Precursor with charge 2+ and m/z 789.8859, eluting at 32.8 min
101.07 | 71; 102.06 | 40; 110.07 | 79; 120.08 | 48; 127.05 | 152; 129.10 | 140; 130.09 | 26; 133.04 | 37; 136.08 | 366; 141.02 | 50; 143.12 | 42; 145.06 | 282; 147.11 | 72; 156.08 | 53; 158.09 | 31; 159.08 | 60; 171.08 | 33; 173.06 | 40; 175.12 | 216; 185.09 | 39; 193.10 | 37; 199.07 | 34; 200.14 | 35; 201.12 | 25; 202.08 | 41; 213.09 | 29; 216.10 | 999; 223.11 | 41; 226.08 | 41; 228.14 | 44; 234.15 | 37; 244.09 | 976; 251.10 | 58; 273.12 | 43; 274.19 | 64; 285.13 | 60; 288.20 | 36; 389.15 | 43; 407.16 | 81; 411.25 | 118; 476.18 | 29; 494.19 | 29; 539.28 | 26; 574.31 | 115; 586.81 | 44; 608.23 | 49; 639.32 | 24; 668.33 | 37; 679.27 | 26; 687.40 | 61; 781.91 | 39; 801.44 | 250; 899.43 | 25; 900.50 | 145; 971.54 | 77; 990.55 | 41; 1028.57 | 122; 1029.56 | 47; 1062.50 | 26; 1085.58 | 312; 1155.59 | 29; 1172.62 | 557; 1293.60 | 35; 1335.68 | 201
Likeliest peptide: [Carbamidomethyl]-DAYSGGAVNLYHVR, 70%; alternatively D[Carbamidomethyl]AYSGGAVNLYHVR, 15%
Positional isomers that this scan does not fully resolve.
Protein: Proteasome subunit beta type-5 (PSMB5, P28074) | Position in protein: 226-239
Interpreted peaks, taking the likeliest candidate:
101.07 | 71 = unassigned; 102.06 | 40 = unassigned; 110.07 | 79 = imm. H; 120.08 | 48 = unassigned; 127.05 | 152 = unassigned; 129.10 | 140 = unassigned; 130.09 | 26 = unassigned; 133.04 | 37 = unassigned; 136.08 | 366 = imm. Y; 141.02 | 50 = unassigned; 143.12 | 42 = unassigned; 145.06 | 282 = a1; 147.11 | 72 = unassigned; 156.08 | 53 = unassigned; 158.09 | 31 = y1-NH3; 159.08 | 60 = unassigned; 171.08 | 33 = unassigned; 173.06 | 40 = b1; 175.12 | 216 = y1; 185.09 | 39 = unassigned; 193.10 | 37 = unassigned; 199.07 | 34 = unassigned; 200.14 | 35 = int. NL-CO; 201.12 | 25 = unassigned; 202.08 | 41 = int. SGG; 213.09 | 29 = unassigned; 216.10 | 999 = a2; 223.11 | 41 = int. YS-CO; 226.08 | 41 = b2-H2O; 228.14 | 44 = int. NL; 234.15 | 37 = unassigned; 244.09 | 976 = b2; 251.10 | 58 = int. YS; 273.12 | 43 = int. SGGA; 274.19 | 64 = y2; 285.13 | 60 = unassigned; 288.20 | 36 = unassigned; 389.15 | 43 = b3-H2O; 407.16 | 81 = b3; 411.25 | 118 = y3; 476.18 | 29 = b4-H2O; 494.19 | 29 = b4; 539.28 | 26 = unassigned; 574.31 | 115 = y4; 586.81 | 44 = y11++; 608.23 | 49 = b6; 639.32 | 24 = unassigned; 668.33 | 37 = unassigned; 679.27 | 26 = b7; 687.40 | 61 = y5; 781.91 | 39 = unassigned; 801.44 | 250 = y6; 899.43 | 25 = unassigned; 900.50 | 145 = y7; 971.54 | 77 = y8; 990.55 | 41 = unassigned; 1028.57 | 122 = y9; 1029.56 | 47 = unassigned; 1062.50 | 26 = unassigned; 1085.58 | 312 = y10; 1155.59 | 29 = y11-NH3; 1172.62 | 557 = y11; 1293.60 | 35 = unassigned; 1335.68 | 201 = y12

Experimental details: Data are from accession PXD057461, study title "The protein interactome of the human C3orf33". The sample was prepared from Homo sapiens. Experimental condition: strain: U2OS; material: cells; genotype: stable expression of 3xFlag-tagged C3orf33; treatment: anti-Flag affinity purification; medium: DMEM high glucose with 10% FBS; extract: anti-Flag bead eluate (3xFlag peptide competition). The peptides result from digestion with trypsin. The mass spectrometer used for acquisition was Q Exactive.